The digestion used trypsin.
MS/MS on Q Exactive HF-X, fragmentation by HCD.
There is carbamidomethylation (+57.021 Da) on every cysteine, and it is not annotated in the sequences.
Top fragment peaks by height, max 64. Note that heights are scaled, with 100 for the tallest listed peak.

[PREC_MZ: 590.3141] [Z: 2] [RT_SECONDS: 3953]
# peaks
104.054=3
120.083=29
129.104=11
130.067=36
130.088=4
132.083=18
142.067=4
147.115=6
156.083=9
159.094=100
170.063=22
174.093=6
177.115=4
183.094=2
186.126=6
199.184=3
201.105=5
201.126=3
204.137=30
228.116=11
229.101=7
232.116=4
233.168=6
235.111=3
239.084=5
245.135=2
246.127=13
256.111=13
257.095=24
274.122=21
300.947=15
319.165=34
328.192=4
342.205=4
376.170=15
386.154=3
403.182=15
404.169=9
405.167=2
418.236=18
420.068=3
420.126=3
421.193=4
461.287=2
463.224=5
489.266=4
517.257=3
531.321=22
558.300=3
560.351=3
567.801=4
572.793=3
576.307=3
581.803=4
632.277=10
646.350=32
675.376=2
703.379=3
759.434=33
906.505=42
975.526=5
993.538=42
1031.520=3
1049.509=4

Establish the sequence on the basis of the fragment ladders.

The precursor has m/z 590.3141 and charge 2+, which gives a neutral mass of 1178.614 Da.

y ions, from the C-terminus, starting at water plus a proton (19.018):
y1 147.115: +128.097 = K
y2 204.137: +57.022 = G
y3 319.165: +115.028 = D
y4 418.236: +99.071 = V
y5 531.321: +113.085 = L/I
y6 646.350: +115.029 = D
y7 759.434: +113.084 = L/I
y8 906.505: +147.071 = F
y9 993.538: +87.033 = S
The whole peptide (MH+) lies 186.08 above the last y ion, matching W

From a start of one proton (1.007), the b ions read from the N-terminal end:
b2 274.122: +273.115 = perhaps C(+57.02) + L/I, or S + W (order unknown)
b3 421.193: +147.071 = F

Match = WSFLDLVDGK, mass (calc.) = 1178.597 Da. These steps cannot tell L from I.

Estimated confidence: secure
Assigned peaks:
* 120.083 = F immonium
* 129.104 = y1-H2O
* 130.088 = y1-NH3
* 147.115 = y1
* 159.094 = W immonium
* 186.126 = y2-H2O
* 204.137 = y2
* 235.111 = internal-SF
* 246.127 = a2
* 256.111 = b2-H2O
* 274.122 = b2
* 319.165 = y3
* 328.192 = internal-DLV
* 342.205 = internal-LDL
* 403.182 = b3-H2O
* 418.236 = y4
* 421.193 = b3
* 463.224 = internal-SFLD
* 531.321 = y5
* 581.803 = p-NH3 2+
* 646.350 = y6
* 759.434 = y7
* 906.505 = y8
* 975.526 = y9-H2O
* 993.538 = y9